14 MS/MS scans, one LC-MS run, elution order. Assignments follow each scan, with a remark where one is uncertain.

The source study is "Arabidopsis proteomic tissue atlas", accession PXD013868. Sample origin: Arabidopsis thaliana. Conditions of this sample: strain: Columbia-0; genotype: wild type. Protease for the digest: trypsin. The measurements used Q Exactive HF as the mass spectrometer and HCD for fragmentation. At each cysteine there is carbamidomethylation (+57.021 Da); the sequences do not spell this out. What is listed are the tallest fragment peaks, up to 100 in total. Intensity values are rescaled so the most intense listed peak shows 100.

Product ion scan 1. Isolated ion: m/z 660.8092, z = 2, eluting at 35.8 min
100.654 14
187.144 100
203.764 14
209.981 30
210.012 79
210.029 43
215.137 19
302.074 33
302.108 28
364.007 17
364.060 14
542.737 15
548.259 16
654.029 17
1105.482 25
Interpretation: TLEDIWEEER as its M+1 isotope
Confidence: 35%
Next best: anything else [65%]
Precursor neutral mass: 1319.604 Da (M+1 peak)
Interpreted peaks:
187.144: a_2
1105.482: y_8
215.137: b_2

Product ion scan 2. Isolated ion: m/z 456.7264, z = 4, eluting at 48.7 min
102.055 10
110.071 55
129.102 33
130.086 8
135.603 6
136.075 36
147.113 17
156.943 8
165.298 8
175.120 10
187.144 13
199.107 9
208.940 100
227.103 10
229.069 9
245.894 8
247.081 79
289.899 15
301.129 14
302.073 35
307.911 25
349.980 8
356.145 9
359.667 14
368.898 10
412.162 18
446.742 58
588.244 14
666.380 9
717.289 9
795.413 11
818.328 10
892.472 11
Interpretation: HYETGETLPEEVYKK as its M+1 isotope
Confidence: 99%
Next best: none close
PTMs: none | Precursor neutral mass: 1822.876 Da (M+1 peak)
Interpreted peaks:
446.742: y_7(2+)
110.071: H immonium
136.075: Y immonium
129.102: y_1-H2O
412.162: b_3-H2O
147.113: y_1
588.244: b_5
301.129: b_2
892.472: y_7
795.413: y_6
818.328: b_7
102.055: E immonium
356.145: PEE internal
666.380: y_5
717.289: b_6
130.086: y_1-NH3

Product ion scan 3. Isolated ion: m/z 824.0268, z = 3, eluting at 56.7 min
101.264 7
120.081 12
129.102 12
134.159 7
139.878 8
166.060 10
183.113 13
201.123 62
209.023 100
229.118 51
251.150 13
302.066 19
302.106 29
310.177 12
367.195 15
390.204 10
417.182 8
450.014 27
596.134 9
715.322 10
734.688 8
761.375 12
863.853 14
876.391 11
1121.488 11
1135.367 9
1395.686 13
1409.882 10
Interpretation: EVVGMEVDNNGFSSEN(deam)GKADEKN
Confidence: 50%
Next best: EVVGMEVDNN(deam)GFSSENGKADEKN [5%]; anything else [45%]
These differ only in where the modification sits.
Precursor neutral mass: 2469.059 Da
Interpreted peaks, assuming the first:
201.123: a_2
229.118: b_2
367.195: b_4-H2O
863.853: y_16(2+)
761.375: y_7
120.081: F immonium
310.177: b_3-H2O
1121.488: y_21(2+)
876.391: y_8
390.204: y_3
417.182: VGME internal

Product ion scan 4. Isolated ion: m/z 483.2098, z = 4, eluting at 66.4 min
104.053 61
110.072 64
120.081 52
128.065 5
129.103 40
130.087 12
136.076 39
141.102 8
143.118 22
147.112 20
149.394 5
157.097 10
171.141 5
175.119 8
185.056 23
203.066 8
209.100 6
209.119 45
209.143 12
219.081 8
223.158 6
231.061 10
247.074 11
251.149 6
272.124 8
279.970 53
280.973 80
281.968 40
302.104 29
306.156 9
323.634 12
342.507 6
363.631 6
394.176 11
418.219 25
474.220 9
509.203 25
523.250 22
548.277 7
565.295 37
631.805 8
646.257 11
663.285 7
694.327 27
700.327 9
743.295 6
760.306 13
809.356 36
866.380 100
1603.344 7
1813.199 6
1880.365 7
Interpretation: MDDPAHLEIFNHDCSK as its M+1 isotope
Confidence: 99%
Next best: none close
PTMs: only the fixed ones | Precursor neutral mass: 1928.810 Da (M+1 peak)
Interpreted peaks:
110.072: H immonium
104.053: M immonium
120.081: F immonium
129.103: y_1-H2O
509.203: y_4
523.250: y_13(3+)
147.112: y_1
760.306: y_6
323.634: y_5(2+)
130.087: y_1-NH3
394.176: y_3
247.074: b_2
646.257: y_5
306.156: PAH internal
700.327: y_11(2+)
474.220: b_12(3+)
219.081: a_2
631.805: y_10(2+)

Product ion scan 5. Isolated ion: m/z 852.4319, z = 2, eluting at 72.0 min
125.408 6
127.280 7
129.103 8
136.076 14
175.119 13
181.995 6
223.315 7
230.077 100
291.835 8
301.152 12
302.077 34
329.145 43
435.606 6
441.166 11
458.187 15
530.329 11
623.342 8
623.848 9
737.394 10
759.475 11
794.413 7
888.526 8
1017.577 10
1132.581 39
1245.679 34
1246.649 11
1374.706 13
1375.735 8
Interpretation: DNVELDEETKELIR as its M+1 isotope
Confidence: 99%
Next best: none close
PTMs: none | Precursor neutral mass: 1702.849 Da (M+1 peak)
Interpreted peaks:
230.077: b_2
329.145: b_3
1132.581: y_9
1245.679: y_10
458.187: b_4
1374.706: y_11
175.119: y_1
301.152: a_3
530.329: y_4
759.475: y_6
441.166: b_4-NH3
737.394: y_12(2+)
623.848: y_10(2+) 13C
888.526: y_7
623.342: y_10(2+)
794.413: y_13(2+)

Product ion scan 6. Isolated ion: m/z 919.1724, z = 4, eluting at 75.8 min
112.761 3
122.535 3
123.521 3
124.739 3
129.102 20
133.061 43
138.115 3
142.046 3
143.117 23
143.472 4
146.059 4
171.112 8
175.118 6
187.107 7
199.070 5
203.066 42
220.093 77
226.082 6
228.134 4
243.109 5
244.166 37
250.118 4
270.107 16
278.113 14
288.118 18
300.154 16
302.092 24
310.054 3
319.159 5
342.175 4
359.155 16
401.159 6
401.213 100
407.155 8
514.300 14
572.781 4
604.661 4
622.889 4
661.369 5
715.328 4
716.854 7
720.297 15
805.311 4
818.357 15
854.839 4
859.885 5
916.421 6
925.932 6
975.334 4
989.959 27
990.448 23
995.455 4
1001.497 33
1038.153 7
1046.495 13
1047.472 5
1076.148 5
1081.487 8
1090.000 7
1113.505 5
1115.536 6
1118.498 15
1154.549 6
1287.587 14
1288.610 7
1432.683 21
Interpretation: GIELEGFHGSDHCPVTLELSKPSSEM(ox)EQNQVSN as its M+2 isotope
Confidence: 75%
Next best: GIELEGFHGSDHCPVTLELSKPSSEM(ox)EQN(deam)QVSN as its M+1 isotope [5%]; anything else [20%]
Either deamidation, or the instrument picked a heavier isotope.
Precursor neutral mass: 3672.660 Da (M+2 peak)
Interpreted peaks, assuming the first:
220.093: y_2
133.061: y_1
203.066: y_2-NH3
989.959: b_18(2+)
143.117: a_2
300.154: b_3
720.297: b_13(2+)
818.357: y_7
1118.498: b_30(3+)
1046.495: b_19(2+)
171.112: b_2
1090.000: b_20(2+)
916.421: b_17-H2O(2+)
859.885: b_16-H2O(2+)
319.159: y_3
342.175: NQV internal

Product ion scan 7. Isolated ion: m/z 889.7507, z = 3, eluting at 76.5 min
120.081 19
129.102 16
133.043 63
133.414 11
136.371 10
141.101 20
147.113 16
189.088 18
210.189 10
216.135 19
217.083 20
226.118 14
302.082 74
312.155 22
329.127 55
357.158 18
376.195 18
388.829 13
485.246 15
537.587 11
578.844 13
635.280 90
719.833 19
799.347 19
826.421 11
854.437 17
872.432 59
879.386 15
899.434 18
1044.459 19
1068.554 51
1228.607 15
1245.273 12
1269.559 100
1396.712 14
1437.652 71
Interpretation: DTISKPTEPVCPAPQEDDYDFLK as its M+2 isotope
Confidence: 90%
Next best: none close
PTMs: only the fixed ones | Precursor neutral mass: 2666.230 Da (M+2 peak)
Interpreted peaks:
1269.559: y_10
635.280: y_10(2+)
1437.652: y_12
133.043: C(cam) immonium
872.432: b_8
329.127: CPA internal
1068.554: b_10
312.155: b_3-H2O
217.083: b_2
120.081: F immonium
1044.459: y_8
799.347: y_13(2+)
216.135: SK internal
189.088: a_2
357.158: PVC internal
854.437: b_8-H2O
147.113: y_1
129.102: y_1-H2O
1228.607: b_11
485.246: b_9(2+)
226.118: PQ internal

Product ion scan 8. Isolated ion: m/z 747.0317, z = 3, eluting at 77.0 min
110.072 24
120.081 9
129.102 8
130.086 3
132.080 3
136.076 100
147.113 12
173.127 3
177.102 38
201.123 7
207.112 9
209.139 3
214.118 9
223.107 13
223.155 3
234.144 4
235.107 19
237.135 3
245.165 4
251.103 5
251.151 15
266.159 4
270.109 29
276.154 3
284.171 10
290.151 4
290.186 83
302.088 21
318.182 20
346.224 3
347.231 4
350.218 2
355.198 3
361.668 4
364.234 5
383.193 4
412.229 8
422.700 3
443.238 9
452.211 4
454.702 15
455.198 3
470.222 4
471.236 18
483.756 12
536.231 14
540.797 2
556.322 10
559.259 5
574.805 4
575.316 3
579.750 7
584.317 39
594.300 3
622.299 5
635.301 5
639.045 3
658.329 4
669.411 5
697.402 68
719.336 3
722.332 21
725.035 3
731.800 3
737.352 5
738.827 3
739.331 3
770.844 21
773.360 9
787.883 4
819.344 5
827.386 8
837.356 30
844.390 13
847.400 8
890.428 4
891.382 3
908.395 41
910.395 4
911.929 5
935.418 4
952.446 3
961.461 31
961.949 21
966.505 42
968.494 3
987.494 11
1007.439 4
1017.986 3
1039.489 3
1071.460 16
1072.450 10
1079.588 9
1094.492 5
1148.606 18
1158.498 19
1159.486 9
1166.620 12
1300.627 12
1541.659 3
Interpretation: YAVHLLPGDLSYADYM(ox)QHK as its M+2 isotope
Confidence: 99%
Next best: none close
PTMs: oxidation on M16 | Precursor neutral mass: 2238.073 Da (M+2 peak)
Interpreted peaks:
136.076: Y immonium
697.402: b_6
966.505: b_9
908.395: y_7
584.317: b_5
837.356: y_6
270.109: PGD internal
110.072: H immonium
722.332: y_5
770.844: y_13(2+)
1158.498: y_9
235.107: b_2
1148.606: b_11-H2O
471.236: b_4
1071.460: y_8
454.702: y_7(2+)
251.151: HL internal
536.231: y_8(2+)
844.390: y_7-CH4SO
223.107: SY-CO internal
483.756: b_9(2+)
1166.620: b_11
147.113: y_1
284.171: y_2
556.322: a_5
207.112: a_2
1079.588: b_10
443.238: a_4
773.360: y_6-CH4SO
129.102: y_1-H2O
827.386: y_14(2+)
412.229: y_3
201.123: LS internal
579.750: y_9(2+)
635.301: y_16(3+)
1094.492: y_9-CH4SO
364.234: HLL internal
669.411: a_6
819.344: y_6-H2O
251.103: SY internal
559.259: y_4
383.193: LPGD internal
361.668: y_5(2+)
266.159: y_2-H2O
658.329: y_5-CH4SO
574.805: b_11-H2O(2+)
470.222: PGDLS internal
223.155: HL-CO internal
173.127: LS-CO internal
130.086: y_1-NH3
891.382: y_7-NH3
422.700: y_7-CH4SO(2+)
952.446: y_16(2+)
209.139: VH-CO internal
237.135: VH internal
350.218: VHL internal

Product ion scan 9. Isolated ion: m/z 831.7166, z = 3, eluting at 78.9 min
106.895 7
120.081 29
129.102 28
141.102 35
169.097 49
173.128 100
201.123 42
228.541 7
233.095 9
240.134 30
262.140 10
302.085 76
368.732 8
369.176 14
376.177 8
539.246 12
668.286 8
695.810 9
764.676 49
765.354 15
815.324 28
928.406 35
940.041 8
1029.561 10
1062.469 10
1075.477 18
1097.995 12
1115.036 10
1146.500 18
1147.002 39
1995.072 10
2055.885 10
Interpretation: SLPAAESEKFNENFLM(ox)EYNDK as its M+1 isotope
Confidence: 98%
Next best: none close
PTMs: oxidation on M16 | Precursor neutral mass: 2492.128 Da (M+1 peak)
Interpreted peaks:
173.128: a_2
169.097: PA internal
764.676: y_19(3+)
201.123: b_2
1147.002: y_19(2+) 13C
928.406: y_7
141.102: PA-CO internal
240.134: PAA internal
120.081: F immonium
129.102: y_1-H2O
815.324: y_6
1146.500: y_19(2+)
1075.477: y_8
369.176: PAAE internal
539.246: y_4
1097.995: y_18(2+)
262.140: y_2
1062.469: y_17(2+)
668.286: y_5
376.177: y_3

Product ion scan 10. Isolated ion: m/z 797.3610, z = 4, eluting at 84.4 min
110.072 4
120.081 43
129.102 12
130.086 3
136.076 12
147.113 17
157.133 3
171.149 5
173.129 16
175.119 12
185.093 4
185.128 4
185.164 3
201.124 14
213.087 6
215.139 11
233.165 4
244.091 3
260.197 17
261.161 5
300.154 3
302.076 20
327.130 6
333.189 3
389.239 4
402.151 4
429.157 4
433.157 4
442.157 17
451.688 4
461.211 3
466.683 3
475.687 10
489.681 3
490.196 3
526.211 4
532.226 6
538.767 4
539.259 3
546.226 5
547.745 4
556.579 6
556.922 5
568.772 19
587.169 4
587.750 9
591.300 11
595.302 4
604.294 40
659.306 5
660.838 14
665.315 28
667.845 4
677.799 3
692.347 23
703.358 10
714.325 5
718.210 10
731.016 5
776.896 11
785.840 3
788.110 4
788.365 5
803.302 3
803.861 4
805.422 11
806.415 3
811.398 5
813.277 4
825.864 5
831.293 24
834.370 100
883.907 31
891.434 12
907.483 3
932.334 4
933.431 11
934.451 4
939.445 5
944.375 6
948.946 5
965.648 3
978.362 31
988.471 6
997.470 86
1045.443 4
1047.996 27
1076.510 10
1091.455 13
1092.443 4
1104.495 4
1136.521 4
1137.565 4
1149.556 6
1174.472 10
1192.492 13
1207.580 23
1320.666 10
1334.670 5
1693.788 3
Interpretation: ECHCMLFLTPDNDFAGKDQTITSDEIK as its M+1 isotope
Confidence: 99%
Next best: none close
PTMs: only the fixed ones | Precursor neutral mass: 3185.415 Da (M+1 peak)
Interpreted peaks:
997.470: y_18(2+)
120.081: F immonium
978.362: b_7
665.315: y_18(3+)
1047.996: y_19(2+)
831.293: b_6
692.347: y_6
260.197: y_2
147.113: y_1
442.157: PDND internal
1192.492: b_9
1091.455: b_8
891.434: y_16(2+)
129.102: y_1-H2O
805.422: y_7
215.139: LT internal
776.896: y_14(2+)
591.300: y_5
703.358: y_13(2+)
718.210: b_5
1174.472: b_9-H2O
587.750: b_9-H2O(2+)
327.130: PDN internal
1149.556: y_10
213.087: PD internal
988.471: y_18-H2O(2+)
261.161: LF internal
948.946: y_17(2+)
1334.670: y_12
546.226: b_8(2+)
389.239: y_3
813.277: b_6-H2O
233.165: LF-CO internal
667.845: y_12(2+)
110.072: H immonium
433.157: TSDE internal
185.093: PD-CO internal
587.169: b_4
244.091: DQ internal
803.302: a_6
130.086: y_1-NH3
489.681: b_7(2+)

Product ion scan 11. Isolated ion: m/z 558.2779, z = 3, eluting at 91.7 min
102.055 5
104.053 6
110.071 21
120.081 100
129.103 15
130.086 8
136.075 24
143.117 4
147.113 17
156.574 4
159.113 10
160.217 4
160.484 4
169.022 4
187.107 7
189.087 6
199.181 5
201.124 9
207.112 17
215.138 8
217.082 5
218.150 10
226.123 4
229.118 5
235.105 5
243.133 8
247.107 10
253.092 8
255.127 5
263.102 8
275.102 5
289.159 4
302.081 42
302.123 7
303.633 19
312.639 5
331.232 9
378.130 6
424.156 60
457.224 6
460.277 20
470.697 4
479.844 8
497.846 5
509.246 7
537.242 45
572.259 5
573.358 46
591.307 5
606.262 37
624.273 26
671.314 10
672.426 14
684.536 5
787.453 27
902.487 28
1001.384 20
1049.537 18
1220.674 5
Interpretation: HN(deam)GNISFDDVIEIAK
Confidence: 98%
Next best: none close
PTMs: deamidation on N2 | Precursor neutral mass: 1671.812 Da
Interpreted peaks:
120.081: F immonium
424.156: b_4
573.358: y_5
537.242: b_5
606.262: b_6-H2O
902.487: y_8
787.453: y_7
624.273: b_6
110.071: H immonium
460.277: y_4
1001.384: b_9
303.633: b_6-H2O(2+)
1049.537: y_9
147.113: y_1
207.112: SF-CO internal
129.103: y_1-H2O
672.426: y_6
218.150: y_2
201.124: y_2-NH3
331.232: y_3
243.133: IE internal
215.138: IE-CO internal
263.102: FD internal
130.086: y_1-NH3
253.092: b_2
509.246: a_5
378.130: FDD internal
457.224: DVIE internal
235.105: SF internal
102.055: E immonium
312.639: b_6(2+)

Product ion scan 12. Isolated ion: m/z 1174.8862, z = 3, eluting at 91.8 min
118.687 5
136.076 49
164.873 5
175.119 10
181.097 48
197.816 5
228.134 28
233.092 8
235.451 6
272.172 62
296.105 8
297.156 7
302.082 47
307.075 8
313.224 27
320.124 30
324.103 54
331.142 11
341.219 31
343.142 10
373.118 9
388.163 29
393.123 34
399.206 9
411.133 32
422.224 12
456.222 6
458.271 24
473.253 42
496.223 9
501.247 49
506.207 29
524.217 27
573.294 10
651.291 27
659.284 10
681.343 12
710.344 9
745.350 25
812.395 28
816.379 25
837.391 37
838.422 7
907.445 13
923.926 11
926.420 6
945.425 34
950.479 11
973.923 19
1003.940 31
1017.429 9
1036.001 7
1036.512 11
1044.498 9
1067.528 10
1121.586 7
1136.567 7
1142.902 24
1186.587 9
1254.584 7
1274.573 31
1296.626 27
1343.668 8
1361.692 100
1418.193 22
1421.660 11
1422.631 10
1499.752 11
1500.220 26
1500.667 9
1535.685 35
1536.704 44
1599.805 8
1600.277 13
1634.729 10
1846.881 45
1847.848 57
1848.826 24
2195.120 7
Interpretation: YCSLYDQGYTSIGSIHDTVPNSLLSVNDTSSK as its M+1 isotope
Confidence: 90%
Next best: none close
PTMs: only the fixed ones | Precursor neutral mass: 3521.637 Da (M+1 peak)
Interpreted peaks:
1361.692: y_13
324.103: b_2
136.076: Y immonium
837.391: y_8
393.123: b_3-H2O
411.133: b_3
506.207: b_4-H2O
1296.626: y_25(2+)
651.291: y_6
524.217: b_4
1418.193: y_27(2+)
907.445: y_17(2+)
422.224: y_4
681.343: y_13(2+)
950.479: y_9
1036.512: y_20(2+) 13C
496.223: a_4
1186.587: y_23(2+)
1343.668: y_13-H2O
296.105: a_2
1599.805: y_30(2+)
1036.001: y_20(2+)

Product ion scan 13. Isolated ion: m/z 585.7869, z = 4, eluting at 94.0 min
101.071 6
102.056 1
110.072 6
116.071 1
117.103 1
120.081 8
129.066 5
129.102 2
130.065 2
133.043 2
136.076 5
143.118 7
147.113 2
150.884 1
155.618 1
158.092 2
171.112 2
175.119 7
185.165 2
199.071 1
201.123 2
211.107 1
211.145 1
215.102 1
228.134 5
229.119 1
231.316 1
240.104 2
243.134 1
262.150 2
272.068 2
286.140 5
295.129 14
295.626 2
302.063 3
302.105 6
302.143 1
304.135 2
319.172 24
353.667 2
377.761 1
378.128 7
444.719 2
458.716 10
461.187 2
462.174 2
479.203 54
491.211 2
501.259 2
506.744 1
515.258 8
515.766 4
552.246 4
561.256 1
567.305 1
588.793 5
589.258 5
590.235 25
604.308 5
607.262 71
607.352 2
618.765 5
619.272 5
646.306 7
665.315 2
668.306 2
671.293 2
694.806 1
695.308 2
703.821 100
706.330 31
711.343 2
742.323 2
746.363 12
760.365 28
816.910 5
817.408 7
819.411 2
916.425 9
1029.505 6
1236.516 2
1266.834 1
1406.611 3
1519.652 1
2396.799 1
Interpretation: AVDEHLNHIFDDLLVQCGSR as its M+2 isotope
Confidence: 99%
Next best: none close
PTMs: only the fixed ones | Precursor neutral mass: 2339.118 Da (M+2 peak)
Interpreted peaks:
703.821: b_12(2+)
607.262: y_5
479.203: y_4
706.330: y_6
760.365: b_13(2+)
590.235: y_5-NH3
319.172: y_3
295.129: y_5-H2O(2+)
458.716: b_8(2+)
916.425: b_8
515.258: b_9(2+)
120.081: F immonium
378.128: FDD internal
646.306: b_11(2+)
175.119: y_1
143.118: a_2
817.408: b_14(2+) 13C
101.071: Q immonium
1029.505: b_9
110.072: H immonium
228.134: LN internal
589.258: y_5-H2O
286.140: b_3
588.793: b_10(2+)
816.910: b_14(2+)
552.246: b_5
304.135: y_5(2+)
491.211: IFDD internal
158.092: y_1-NH3
171.112: b_2
240.104: y_4(2+)
201.123: DL-CO internal
695.308: b_12-NH3(2+)
462.174: y_4-NH3
461.187: y_4-H2O
262.150: y_2
819.411: y_7
133.043: C(cam) immonium
353.667: y_6(2+)
302.143: y_3-NH3
215.102: VD internal
506.744: b_9-NH3(2+)
229.119: DL internal
694.806: b_12-H2O(2+)
102.056: E immonium

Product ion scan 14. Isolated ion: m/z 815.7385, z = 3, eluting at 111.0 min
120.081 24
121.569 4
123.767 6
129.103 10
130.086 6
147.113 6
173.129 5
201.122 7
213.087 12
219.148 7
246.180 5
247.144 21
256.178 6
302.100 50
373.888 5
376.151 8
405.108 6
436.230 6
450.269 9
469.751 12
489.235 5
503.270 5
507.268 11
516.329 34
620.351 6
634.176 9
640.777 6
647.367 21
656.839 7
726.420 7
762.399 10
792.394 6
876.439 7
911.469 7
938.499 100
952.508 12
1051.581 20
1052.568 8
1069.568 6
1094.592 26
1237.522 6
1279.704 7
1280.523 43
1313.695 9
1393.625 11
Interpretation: RVFIMDNCEDIIPDYLGFVK as its M+1 isotope
Confidence: 99%
Next best: none close
PTMs: only the fixed ones | Precursor neutral mass: 2444.194 Da (M+1 peak)
Interpreted peaks:
938.499: y_8
1280.523: b_10
516.329: b_4
120.081: b_2-NH3(2+)
247.144: VF internal
647.367: b_5
1051.581: y_9
469.751: y_8(2+)
213.087: PD internal
1393.625: b_11
762.399: b_6
129.103: y_1-H2O
450.269: y_4
376.151: PDY internal
219.148: VF-CO internal
876.439: b_7
726.420: y_6
1279.704: y_11
130.086: y_1-NH3
640.777: b_10(2+)
405.108: CED internal
147.113: y_1
256.178: b_2
246.180: y_2
489.235: IPDY internal